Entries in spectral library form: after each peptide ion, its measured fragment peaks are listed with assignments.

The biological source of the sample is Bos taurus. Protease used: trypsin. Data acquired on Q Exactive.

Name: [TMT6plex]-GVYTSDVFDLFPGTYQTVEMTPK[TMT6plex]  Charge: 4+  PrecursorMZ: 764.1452
ion at 101.071, 4 (imm(Q))
ion at 102.055, 3 (imm(E))
ion at 103.054, 3
ion at 104.053, 8 (imm(M))
ion at 110.071, 3
ion at 120.081, 73 (imm(F))
ion at 136.076, 22 (imm(Y))
ion at 155.081, 10 (int(PG))
ion at 159.091, 5
ion at 173.128, 2 (int(TV-CO))
ion at 175.119, 3
ion at 181.097, 3
ion at 187.108, 4 (int(DV-CO))
ion at 201.123, 7 (int(TV))
ion at 203.066, 3 (int(SD))
ion at 212.103, 5
ion at 215.103, 2 (int(DV))
ion at 219.150, 3
ion at 228.134, 3
ion at 229.119, 5 (int(DL))
ion at 230.170, 21 (tag ion)
ion at 233.095, 4 (int(MT))
ion at 237.125, 3
ion at 237.168, 18 (y2^2)
ion at 238.118, 9 (int(PGT-H2O))
ion at 247.147, 7
ion at 256.129, 15 (int(PGT))
ion at 263.103, 11 (int(FD))
ion at 286.102, 3
ion at 287.192, 3 (b1)
ion at 292.129, 5 (int(YQ))
ion at 325.690, 7
ion at 330.167, 2 (int(TVE))
ion at 346.214, 3
ion at 351.196, 4
ion at 358.266, 3 (a2)
ion at 360.198, 4
ion at 362.172, 6 (int(DVF))
ion at 367.162, 3
ion at 373.186, 4
ion at 375.164, 4
ion at 376.194, 3
ion at 376.276, 31 (y1)
ion at 378.229, 2
ion at 386.260, 11 (b2)
ion at 391.198, 6
ion at 401.181, 3
ion at 408.708, 3
ion at 417.713, 6
ion at 419.194, 6 (int(PGTY))
ion at 426.718, 4
ion at 433.297, 3
ion at 436.219, 4
ion at 447.312, 5
ion at 462.256, 2
ion at 472.323, 4
ion at 473.328, 100 (y2)
ion at 476.255, 8
ion at 504.338, 3
ion at 530.351, 2
ion at 547.251, 9 (int(PGTYQ))
ion at 549.324, 17 (b3)
ion at 549.788, 2
ion at 559.331, 3
ion at 574.377, 16 (y3)
ion at 589.298, 4
ion at 594.381, 5
ion at 612.427, 3
ion at 630.289, 10
ion at 648.298, 4 (int(PGTYQT))
ion at 650.371, 9 (b4)
ion at 658.399, 6
ion at 687.404, 2 (y4-H2O)
ion at 703.382, 4
ion at 705.417, 14 (y4)
ion at 719.386, 4 (b5-H2O)
ion at 723.432, 3
ion at 729.361, 3
ion at 737.402, 6 (b5)
ion at 747.369, 3
ion at 781.910, 4 (y12-H2O^2)
ion at 782.402, 3 (y12-NH3^2)
ion at 790.912, 9 (y12^2)
ion at 816.452, 4 (y5-H2O)
ion at 824.472, 5
ion at 834.457, 20 (y5)
ion at 851.426, 3
ion at 852.430, 73 (b6)
ion at 864.447, 3 (y13^2)
ion at 876.412, 5
ion at 886.494, 2
ion at 933.530, 8 (y6)
ion at 951.499, 26 (b7)
ion at 1034.573, 7 (y7)
ion at 1040.496, 3
ion at 1098.566, 4 (b8)
ion at 1162.638, 4 (y8)
ion at 1213.597, 38 (b9)
ion at 1326.679, 8 (b10)
ion at 1473.747, 6 (b11)
Confidence in the match: 0.99

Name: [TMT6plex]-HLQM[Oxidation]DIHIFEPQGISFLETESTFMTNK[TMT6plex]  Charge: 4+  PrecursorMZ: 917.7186
ion at 101.071, 7 (imm(Q))
ion at 102.054, 9 (imm(E))
ion at 103.054, 5
ion at 110.071, 22 (imm(H))
ion at 115.086, 6
ion at 120.080, 80 (imm(F))
ion at 133.042, 12
ion at 136.075, 67
ion at 159.091, 12
ion at 167.081, 6
ion at 168.065, 5
ion at 171.076, 8
ion at 173.128, 10
ion at 175.118, 8
ion at 183.113, 10
ion at 187.143, 5
ion at 195.076, 6
ion at 201.123, 15
ion at 202.082, 11
ion at 204.086, 5
ion at 212.102, 8
ion at 213.086, 11
ion at 226.118, 9
ion at 227.103, 5
ion at 230.113, 5
ion at 230.170, 75 (tag ion)
ion at 231.097, 7
ion at 233.164, 7
ion at 235.107, 6
ion at 240.134, 8
ion at 243.133, 7
ion at 248.179, 14
ion at 261.159, 7
ion at 266.150, 5
ion at 283.139, 9 (int(PQG))
ion at 284.159, 7
ion at 295.139, 5
ion at 301.208, 5
ion at 313.242, 6
ion at 324.190, 11
ion at 331.124, 5
ion at 342.129, 5
ion at 376.275, 100 (y1)
ion at 433.294, 5
ion at 473.329, 31
ion at 489.359, 34
ion at 490.312, 24 (y2)
ion at 491.306, 6
ion at 512.849, 17
ion at 543.332, 9
ion at 546.794, 6
ion at 560.792, 16 (b7^2)
ion at 590.407, 61
ion at 591.355, 36 (y3)
ion at 598.307, 7
ion at 617.331, 12 (b8^2)
ion at 628.882, 17
ion at 654.307, 13
ion at 657.447, 13
ion at 658.671, 7
ion at 665.011, 6
ion at 683.426, 7
ion at 689.475, 19
ion at 690.868, 7 (b9^2)
ion at 709.404, 7
ion at 722.406, 32 (y4)
ion at 729.412, 7
ion at 755.388, 29 (b10^2)
ion at 785.462, 6
ion at 790.524, 15
ion at 828.461, 6
ion at 835.974, 5
ion at 842.500, 6
ion at 867.941, 10 (b12^2)
ion at 868.448, 14 (b12^2 iso1)
ion at 869.473, 21 (y5)
ion at 870.443, 13 (b5)
ion at 877.556, 30
ion at 896.457, 18 (b13^2)
ion at 921.496, 5
ion at 939.495, 6
ion at 953.000, 10 (b14^2)
ion at 953.989, 7
ion at 955.505, 7
ion at 970.509, 8 (y6)
ion at 983.519, 6 (b6)
ion at 987.509, 18 (b15-H2O^2)
ion at 990.633, 9
ion at 996.507, 8 (b15^2)
ion at 1021.532, 6
ion at 1024.687, 5
ion at 1057.568, 13 (y7)
ion at 1061.034, 7 (b16-H2O^2)
ion at 1061.546, 11 (b16-NH3^2)
ion at 1070.560, 10
ion at 1120.572, 6 (b7)
ion at 1187.597, 5
ion at 1191.592, 7
ion at 1233.629, 7
ion at 1509.747, 8 (b10)
Confidence in the match: 0.98

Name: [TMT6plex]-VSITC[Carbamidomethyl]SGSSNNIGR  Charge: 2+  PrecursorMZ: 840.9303
ion at 110.071, 4
ion at 112.086, 7 (imm(R-NH3))
ion at 115.086, 2
ion at 116.070, 2
ion at 133.043, 3 (imm(C(cam)))
ion at 138.054, 2
ion at 157.061, 2
ion at 157.108, 2 (y1-H2O)
ion at 158.092, 8 (y1-NH3)
ion at 172.108, 2
ion at 173.128, 3 (int(SI-CO))
ion at 173.149, 5
ion at 175.119, 27 (y1)
ion at 175.134, 1
ion at 175.156, 4
ion at 186.153, 3
ion at 188.159, 7
ion at 200.139, 3 (int(NI-CO))
ion at 201.124, 2 (int(SI))
ion at 202.082, 2 (int(SN))
ion at 214.082, 2
ion at 215.114, 5 (y2-NH3)
ion at 228.135, 2 (int(NI))
ion at 229.093, 3 (int(NN))
ion at 229.167, 3
ion at 229.187, 2
ion at 230.170, 100 (tag ion)
ion at 232.140, 9 (y2)
ion at 248.180, 2
ion at 271.104, 2
ion at 301.243, 39 (a1)
ion at 316.126, 3 (int(SNN))
ion at 328.199, 2 (y3-NH3)
ion at 329.238, 47 (b1)
ion at 341.211, 2
ion at 345.224, 5 (y3)
ion at 359.214, 1
ion at 372.282, 1
ion at 376.274, 2
ion at 384.726, 3
ion at 386.261, 2
ion at 386.717, 2
ion at 388.276, 5 (a2)
ion at 398.259, 3 (b2-H2O)
ion at 416.270, 35 (b2)
ion at 442.241, 6 (y4-NH3)
ion at 458.742, 2
ion at 459.263, 4 (y4)
ion at 501.359, 8 (a3)
ion at 511.269, 1
ion at 511.344, 4 (b3-H2O)
ion at 529.353, 17 (b3)
ion at 556.285, 3 (y5-NH3)
ion at 556.820, 1
ion at 573.309, 3 (y5)
ion at 586.381, 3
ion at 602.406, 2 (a4)
ion at 612.392, 2 (b4-H2O)
ion at 630.401, 15 (b4)
ion at 660.339, 4 (y6)
ion at 668.821, 1
ion at 669.331, 2
ion at 725.865, 1
ion at 747.370, 3 (y7)
ion at 762.439, 2 (a5)
ion at 790.431, 8 (b5)
ion at 795.427, 2
ion at 804.398, 7 (y8)
ion at 805.388, 2
ion at 818.910, 4
ion at 819.417, 5
ion at 825.925, 3
ion at 826.421, 4
ion at 831.923, 14 (prec-H2O^2)
ion at 877.465, 6 (b6)
ion at 891.426, 6 (y9)
ion at 934.480, 5 (b7)
ion at 935.496, 2
ion at 993.523, 1 (a8)
ion at 1021.520, 5 (b8)
ion at 1051.454, 11 (y10)
ion at 1108.523, 4
ion at 1135.486, 3 (y11-NH3)
ion at 1152.503, 22 (y11)
ion at 1222.576, 4 (b10)
ion at 1265.592, 8 (y12)
ion at 1292.609, 2
ion at 1308.618, 2
ion at 1334.605, 3 (y13-H2O)
ion at 1336.630, 8 (b11)
ion at 1352.620, 35 (y13)
ion at 1434.696, 2
ion at 1451.702, 9
ion at 1452.681, 6
ion at 1479.703, 2
ion at 1505.687, 4
ion at 1506.716, 6
ion at 1522.728, 11
ion at 1523.727, 33
ion at 1528.722, 3
Confidence in the match: 0.99